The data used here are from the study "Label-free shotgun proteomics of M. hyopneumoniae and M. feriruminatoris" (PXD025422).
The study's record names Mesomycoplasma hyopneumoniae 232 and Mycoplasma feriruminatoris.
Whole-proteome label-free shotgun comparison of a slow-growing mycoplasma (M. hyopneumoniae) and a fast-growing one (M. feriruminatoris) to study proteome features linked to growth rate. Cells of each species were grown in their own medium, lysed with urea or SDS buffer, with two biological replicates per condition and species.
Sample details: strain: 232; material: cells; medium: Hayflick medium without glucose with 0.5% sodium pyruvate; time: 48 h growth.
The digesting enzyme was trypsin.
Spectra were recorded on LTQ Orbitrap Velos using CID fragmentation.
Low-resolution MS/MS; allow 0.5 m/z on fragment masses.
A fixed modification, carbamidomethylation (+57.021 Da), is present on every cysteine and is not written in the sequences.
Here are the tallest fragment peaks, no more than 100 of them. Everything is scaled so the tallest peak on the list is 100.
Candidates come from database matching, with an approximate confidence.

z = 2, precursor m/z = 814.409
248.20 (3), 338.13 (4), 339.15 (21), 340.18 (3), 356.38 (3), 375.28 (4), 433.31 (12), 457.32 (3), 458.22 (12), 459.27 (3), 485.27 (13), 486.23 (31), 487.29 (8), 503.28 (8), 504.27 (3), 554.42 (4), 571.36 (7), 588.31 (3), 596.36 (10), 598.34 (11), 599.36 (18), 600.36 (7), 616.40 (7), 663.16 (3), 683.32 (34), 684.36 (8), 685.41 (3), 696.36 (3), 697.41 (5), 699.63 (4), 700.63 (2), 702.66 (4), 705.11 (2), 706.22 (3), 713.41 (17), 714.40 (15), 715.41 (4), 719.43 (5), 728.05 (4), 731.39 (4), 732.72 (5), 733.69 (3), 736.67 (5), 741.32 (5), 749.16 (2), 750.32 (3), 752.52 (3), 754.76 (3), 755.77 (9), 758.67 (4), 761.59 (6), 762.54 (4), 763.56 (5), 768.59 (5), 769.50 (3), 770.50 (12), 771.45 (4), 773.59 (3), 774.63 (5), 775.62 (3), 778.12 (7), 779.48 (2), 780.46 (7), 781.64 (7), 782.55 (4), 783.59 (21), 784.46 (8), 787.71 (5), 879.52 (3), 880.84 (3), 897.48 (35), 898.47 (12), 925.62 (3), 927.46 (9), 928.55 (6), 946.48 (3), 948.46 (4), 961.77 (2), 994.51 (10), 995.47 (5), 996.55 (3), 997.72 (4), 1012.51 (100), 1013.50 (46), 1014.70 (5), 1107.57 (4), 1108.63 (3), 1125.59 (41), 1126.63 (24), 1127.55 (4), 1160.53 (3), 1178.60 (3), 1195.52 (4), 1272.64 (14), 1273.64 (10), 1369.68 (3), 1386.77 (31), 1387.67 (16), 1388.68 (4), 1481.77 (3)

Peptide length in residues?
Residues: 14.

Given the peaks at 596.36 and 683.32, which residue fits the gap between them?
Observed difference: 86.96. Matching residue: serine (S). Residue mass: 87.03.

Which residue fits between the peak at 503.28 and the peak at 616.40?
The gap comes to 113.12. The residue that fits is leucine or isoleucine (L/I), residue mass 113.08.

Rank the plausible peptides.
QINFIDVDSYGQTK, probability 0.90

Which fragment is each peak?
{"y(2)": 248.20, "b(3)-H2O": 338.13, "b(3)-NH3": 339.15, "b(3)": 356.38, "y(4)": 433.31, "b(4)-H2O": 485.27, "b(4)-NH3": 486.23, "b(4)-NH3 iso1": 487.29, "b(4)": 503.28, "b(4) iso1": 504.27, "a(5)": 588.31, "y(5)": 596.36, "b(5)-H2O": 598.34, "b(5)-NH3": 599.36, "b(5)-NH3 iso1": 600.36, "b(5)": 616.40, "y(6)": 683.32, "y(6) iso1": 684.36, "b(6)-H2O": 713.41, "b(6)": 731.39, "y(7)-H2O": 780.46, "y(8)-H2O": 879.52, "y(8)": 897.48, "y(8) iso1": 898.47, "b(8)-H2O": 927.46, "y(9)-H2O": 994.51, "y(9)": 1012.51, "y(9) iso1": 1013.50, "y(10)-H2O": 1107.57, "y(10)": 1125.59, "y(10) iso1": 1126.63, "b(10)-NH3": 1178.60, "b(10)": 1195.52, "y(11)": 1272.64, "y(11) iso1": 1273.64, "y(12)-NH3": 1369.68, "y(12)": 1386.77, "y(12) iso1": 1387.67}

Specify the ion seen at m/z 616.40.
m/z: 616.40 | Ion: b(5) | Description: the first 5 residues (QINFI), charge 1+

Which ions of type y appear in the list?
y2, y4, y5, y6, y8, y9, y10, y11 and y12.